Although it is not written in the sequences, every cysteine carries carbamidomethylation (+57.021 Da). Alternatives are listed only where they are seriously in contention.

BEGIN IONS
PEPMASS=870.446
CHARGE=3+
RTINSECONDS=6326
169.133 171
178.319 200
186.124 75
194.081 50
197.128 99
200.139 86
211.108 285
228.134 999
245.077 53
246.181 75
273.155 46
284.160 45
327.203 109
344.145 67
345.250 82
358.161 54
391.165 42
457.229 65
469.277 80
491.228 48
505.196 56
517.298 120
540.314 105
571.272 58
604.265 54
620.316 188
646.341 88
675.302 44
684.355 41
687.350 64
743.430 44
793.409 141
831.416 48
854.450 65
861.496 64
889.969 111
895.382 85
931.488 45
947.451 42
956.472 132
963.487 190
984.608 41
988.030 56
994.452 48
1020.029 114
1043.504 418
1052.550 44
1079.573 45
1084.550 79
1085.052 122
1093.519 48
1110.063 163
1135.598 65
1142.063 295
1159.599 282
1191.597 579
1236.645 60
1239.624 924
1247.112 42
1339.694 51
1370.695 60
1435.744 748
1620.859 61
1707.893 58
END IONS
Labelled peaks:
y2+	246.18
y3+	345.25
y5+	517.30
y6+	646.34
y7+	793.41
y8+	956.47
y9+	1043.50
y11+	1239.62
y11++	620.32
y13+	1435.74
y15+	1620.86
y16+	1707.89
y16++	854.45
y17++	889.97
y18++	963.49
y19++	1020.03
y20++	1084.55
y21++	1142.06
y22++	1191.60
b2+	228.13
b3+	327.20
b5+	571.27
b6+	684.36
b13+	1370.70
y18-CH4SO++	931.49
y19-CH4SO++	988.03
y20-CH4SO++	1052.55
y21-CH4SO++	1110.06
y22-CH4SO++	1159.60
y23-NH3++	1247.11
b2-NH3+	211.11
a2+	200.14
internal-PV-CO	169.13
internal-GK	186.12
internal-PV	197.13
internal-DE	245.08
internal-SGK	273.16
internal-PVS	284.16
internal-VDE	344.15
internal-DEL	358.16
internal-VDEL	457.23
internal-DELM[+15.9949]	505.20
y20++ iso1	1085.05
Possible peptides:
* VQVDELM[+15.9949]ASGKPVPVSYFEGDVVK [99%]
Modified residues: oxidation on M7 | Formula: C117H185N27O38S | Backbone bonds with an ion: 17 of 23 | Measured neutral mass: 2608.316 Da | Order taken from the database: V1-Q2, G10-K11, P12-V13, P14-V15, G20-D21, V23-K24

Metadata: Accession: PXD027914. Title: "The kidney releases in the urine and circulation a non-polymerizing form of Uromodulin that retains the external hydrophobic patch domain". Sample conditions: organism: Homo sapiens; method: Orbitrap Fusion Lumos, trypsin digest, EThcD. The proteins had been digested by trypsin. Ion dissociation was performed by HCD.